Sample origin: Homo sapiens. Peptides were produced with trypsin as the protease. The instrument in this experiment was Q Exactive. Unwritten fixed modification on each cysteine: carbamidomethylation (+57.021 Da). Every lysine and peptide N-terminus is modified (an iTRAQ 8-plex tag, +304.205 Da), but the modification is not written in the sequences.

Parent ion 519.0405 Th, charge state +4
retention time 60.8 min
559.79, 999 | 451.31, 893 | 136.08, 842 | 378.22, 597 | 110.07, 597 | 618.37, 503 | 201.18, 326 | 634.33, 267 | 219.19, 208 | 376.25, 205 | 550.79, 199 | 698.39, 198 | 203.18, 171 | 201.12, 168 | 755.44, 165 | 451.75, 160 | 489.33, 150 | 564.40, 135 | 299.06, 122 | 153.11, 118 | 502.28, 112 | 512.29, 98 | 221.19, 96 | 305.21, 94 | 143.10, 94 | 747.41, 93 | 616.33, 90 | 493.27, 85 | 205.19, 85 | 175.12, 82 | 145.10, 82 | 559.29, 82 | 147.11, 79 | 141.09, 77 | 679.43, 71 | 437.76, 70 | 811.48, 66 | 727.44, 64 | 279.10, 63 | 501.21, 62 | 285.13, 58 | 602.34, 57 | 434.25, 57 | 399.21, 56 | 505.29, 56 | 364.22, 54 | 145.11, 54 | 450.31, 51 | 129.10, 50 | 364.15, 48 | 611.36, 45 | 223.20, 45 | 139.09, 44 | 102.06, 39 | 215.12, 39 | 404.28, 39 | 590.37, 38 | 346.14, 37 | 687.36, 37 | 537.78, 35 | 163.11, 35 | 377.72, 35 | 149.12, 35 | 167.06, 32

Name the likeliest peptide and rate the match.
{"ALEHFTDLYDIK": 0.99}

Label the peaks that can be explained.
y1: 451.31
y2: 564.40
y3: 679.43
b1: 376.25
b2: 489.33
b3: 618.37
b4: 755.44
b4++: 378.22
b5++: 451.75
b6++: 502.28
b7++: 559.79
b8++: 616.33
b6-H2O++: 493.27
b7-H2O++: 550.79
a4: 727.44
YD internal: 279.10
HF internal: 285.13
FTD-H2O internal: 346.14
FTD internal: 364.15
HFTD internal: 501.21
imm. E: 102.06
imm. H: 110.07
imm. Y: 136.08
tag ion: 305.21
Probably co-isolated: EAEILSVLSHR, 3+, precursor 519.97. Ions: y1 175.12, y3 399.21, b2 505.29, y4 512.29, b3 634.33, y6 698.39, b4 747.41, y7 811.48